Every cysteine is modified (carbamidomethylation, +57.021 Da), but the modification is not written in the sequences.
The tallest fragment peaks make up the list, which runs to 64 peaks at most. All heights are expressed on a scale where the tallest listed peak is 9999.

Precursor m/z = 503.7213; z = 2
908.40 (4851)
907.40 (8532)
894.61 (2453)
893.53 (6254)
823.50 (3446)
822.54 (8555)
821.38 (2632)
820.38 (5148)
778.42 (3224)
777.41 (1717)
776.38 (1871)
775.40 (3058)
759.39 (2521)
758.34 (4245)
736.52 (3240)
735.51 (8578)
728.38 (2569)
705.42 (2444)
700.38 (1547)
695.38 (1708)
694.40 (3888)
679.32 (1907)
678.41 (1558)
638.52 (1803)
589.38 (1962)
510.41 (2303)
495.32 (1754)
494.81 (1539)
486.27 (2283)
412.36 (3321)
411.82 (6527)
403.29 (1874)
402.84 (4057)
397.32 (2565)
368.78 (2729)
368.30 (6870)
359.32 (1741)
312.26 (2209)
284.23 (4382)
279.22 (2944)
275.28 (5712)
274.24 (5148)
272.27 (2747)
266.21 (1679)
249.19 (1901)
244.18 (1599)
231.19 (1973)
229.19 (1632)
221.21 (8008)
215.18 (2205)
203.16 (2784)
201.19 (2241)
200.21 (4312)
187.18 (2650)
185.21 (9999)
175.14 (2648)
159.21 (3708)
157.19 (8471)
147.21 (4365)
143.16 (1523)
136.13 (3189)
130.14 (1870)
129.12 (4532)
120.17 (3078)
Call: TFTDM[Oxidation]YGR, probability 85%
Modifications: oxidation on M5
Molecular formula: C43H63N11O15S
Calculated mass: 1005.4226 Da
Matched intensity: 20%
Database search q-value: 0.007
From protein: 3-hydroxypropionate--CoA ligase [ADP-forming] (Nmar_1309, A9A2G6)
Position in protein: 89-96
Explained peaks:
120.17: imm. F
136.13: imm. Y
157.19: y1-H2O
175.14: y1
215.18: y2-NH3
221.21: a2
231.19: b2-H2O
249.19: b2
494.81: precursor-H2O++
758.34: y6
759.39: y6 isotope
775.40: b6
776.38: b6 isotope

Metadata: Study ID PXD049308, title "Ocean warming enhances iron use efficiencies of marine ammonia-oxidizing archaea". The sample derives from Nitrosopumilus maritimus SCM1. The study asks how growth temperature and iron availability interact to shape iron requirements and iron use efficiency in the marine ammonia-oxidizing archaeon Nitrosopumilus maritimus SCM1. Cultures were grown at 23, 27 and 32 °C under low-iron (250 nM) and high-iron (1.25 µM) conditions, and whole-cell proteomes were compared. Recorded for this sample: strain: SCM1; material: whole cells; medium: trace metal clean medium with 1 mM ammonia. The digesting enzyme was trypsin. The instrument was Orbitrap Fusion. Fragment m/z values are accurate only to about 0.5.